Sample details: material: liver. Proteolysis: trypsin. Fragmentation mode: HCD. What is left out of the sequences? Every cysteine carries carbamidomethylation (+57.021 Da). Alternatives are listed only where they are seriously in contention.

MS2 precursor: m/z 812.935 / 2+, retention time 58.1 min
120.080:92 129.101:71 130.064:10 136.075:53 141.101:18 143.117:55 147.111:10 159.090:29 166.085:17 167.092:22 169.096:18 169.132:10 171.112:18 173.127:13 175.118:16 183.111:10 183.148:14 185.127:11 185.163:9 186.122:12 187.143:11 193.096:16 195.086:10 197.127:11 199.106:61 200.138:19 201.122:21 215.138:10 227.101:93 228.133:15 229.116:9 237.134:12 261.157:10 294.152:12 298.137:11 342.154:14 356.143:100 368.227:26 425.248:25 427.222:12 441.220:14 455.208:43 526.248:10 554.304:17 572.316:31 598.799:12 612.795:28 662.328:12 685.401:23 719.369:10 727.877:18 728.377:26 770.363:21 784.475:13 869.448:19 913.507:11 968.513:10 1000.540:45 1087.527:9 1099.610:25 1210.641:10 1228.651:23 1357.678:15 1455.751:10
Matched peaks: 368.227 is y3 +HVL | 425.248 is y4 +G | 572.316 is y5 +F | 685.401 is y6 +I | 784.475 is y7 +V | 913.507 is y8 +E | 1000.540 is y9 +S | 1099.610 is y10 +V | 1228.651 is y11 +E | 727.877 is y13^2+ +PE | 171.112 is b2 +VA | 526.248 is b5 +PEE | 1210.641 is y11-18 | 143.117 is a2 | 294.152 is internal-GHV | 298.137 is internal-APE | 342.154 is internal-FGH | 356.143 is internal-PEE | 441.220 is internal-FGHV | 455.208 is internal-PEEV | 120.080 is F immonium | 728.377 is y13^2+ M+1
Plausible peptides:
#1 VAPEEVSEVIFGHVL [0.99]
Calculated monoisotopic mass: 1623.8508 Da
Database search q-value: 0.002
Precursor neutral mass: 1623.855 Da
Specificity: one end was not made by the enzyme
Stretches of unproven order: V1-A2, P3-E4, H13-L15